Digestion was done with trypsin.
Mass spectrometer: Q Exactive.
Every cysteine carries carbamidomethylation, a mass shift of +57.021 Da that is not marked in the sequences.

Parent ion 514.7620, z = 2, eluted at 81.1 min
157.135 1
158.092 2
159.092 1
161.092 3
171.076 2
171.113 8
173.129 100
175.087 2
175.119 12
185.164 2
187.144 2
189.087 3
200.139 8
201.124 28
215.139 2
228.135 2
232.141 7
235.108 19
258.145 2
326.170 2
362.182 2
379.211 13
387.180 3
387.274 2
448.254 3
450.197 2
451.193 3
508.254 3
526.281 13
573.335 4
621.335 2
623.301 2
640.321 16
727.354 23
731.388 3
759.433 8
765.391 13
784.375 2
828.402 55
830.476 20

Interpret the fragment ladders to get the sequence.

For precursor m/z 514.7620 and charge 2+: neutral mass 1027.509 Da.

In the y series, reading runs from the C-terminus and begins at water plus a proton (19.018):
y1 175.119: +156.101 = R
y2 232.141: +57.022 = G
y3 379.211: +147.070 = F
y4 526.281: +147.070 = F
y5 640.321: +114.040 = N
y6 727.354: +87.033 = S
y7 828.402: +101.048 = T
Going from the last y ion to the whole peptide (MH+): 200.11 = a mass that would fit L/I + S, or T + V

Result: [200.11]TSNFFGR, incomplete where a mass is shown.

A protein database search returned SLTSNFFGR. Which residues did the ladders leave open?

- SL: calculated 200.116, observed 200.11
Its calculated mass is 1027.509 Da, and the precursor gives 1027.509.

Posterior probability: 99%
Annotated peaks: 175.119 [y1+] | 232.141 [y2+] | 379.211 [y3+] | 526.281 [y4+] | 640.321 [y5+] | 727.354 [y6+] | 828.402 [y7+] | 201.124 [b2+] | 158.092 [y1-NH3+] | 362.182 [y3-NH3+] | 623.301 [y5-NH3+] | 173.129 [a2+] | 161.092 [internal-TS-CO] | 171.076 [internal-TS-H2O] | 187.144 [internal-LT-CO] | 189.087 [internal-TS] | 215.139 [internal-LT] | 450.197 [internal-TSNF]